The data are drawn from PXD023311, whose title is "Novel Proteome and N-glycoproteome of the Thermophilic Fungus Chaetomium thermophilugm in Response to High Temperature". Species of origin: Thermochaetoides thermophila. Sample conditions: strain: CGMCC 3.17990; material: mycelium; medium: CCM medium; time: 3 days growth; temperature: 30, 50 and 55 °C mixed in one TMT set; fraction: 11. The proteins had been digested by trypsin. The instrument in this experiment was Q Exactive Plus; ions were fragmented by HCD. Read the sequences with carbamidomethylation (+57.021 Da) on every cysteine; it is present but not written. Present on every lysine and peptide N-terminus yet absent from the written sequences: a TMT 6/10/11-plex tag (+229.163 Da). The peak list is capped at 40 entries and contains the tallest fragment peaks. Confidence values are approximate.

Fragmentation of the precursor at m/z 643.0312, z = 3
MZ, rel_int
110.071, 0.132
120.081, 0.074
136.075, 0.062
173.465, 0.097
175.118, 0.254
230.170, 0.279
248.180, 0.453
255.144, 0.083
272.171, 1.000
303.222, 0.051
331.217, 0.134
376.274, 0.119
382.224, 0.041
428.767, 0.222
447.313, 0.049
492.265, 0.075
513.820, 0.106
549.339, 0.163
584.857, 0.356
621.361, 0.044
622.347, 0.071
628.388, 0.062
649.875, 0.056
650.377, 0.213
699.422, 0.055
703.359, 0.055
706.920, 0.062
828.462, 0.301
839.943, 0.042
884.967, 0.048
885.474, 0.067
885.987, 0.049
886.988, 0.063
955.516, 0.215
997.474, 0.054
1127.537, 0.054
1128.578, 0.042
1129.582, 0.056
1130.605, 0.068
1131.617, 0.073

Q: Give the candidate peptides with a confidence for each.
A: GKPDVAAAMLQDPR (99%)

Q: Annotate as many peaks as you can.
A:
175.12,y_1+
230.17,whole tag
255.14,y_2-NH3+
272.17,y_2+
428.77,b_4++
513.82,b_6++
549.34,b_7++
584.86,b_8++
650.38,b_9++
706.92,b_10++
828.46,b_12++

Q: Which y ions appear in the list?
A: y1 and y2.

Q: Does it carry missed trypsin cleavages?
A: No.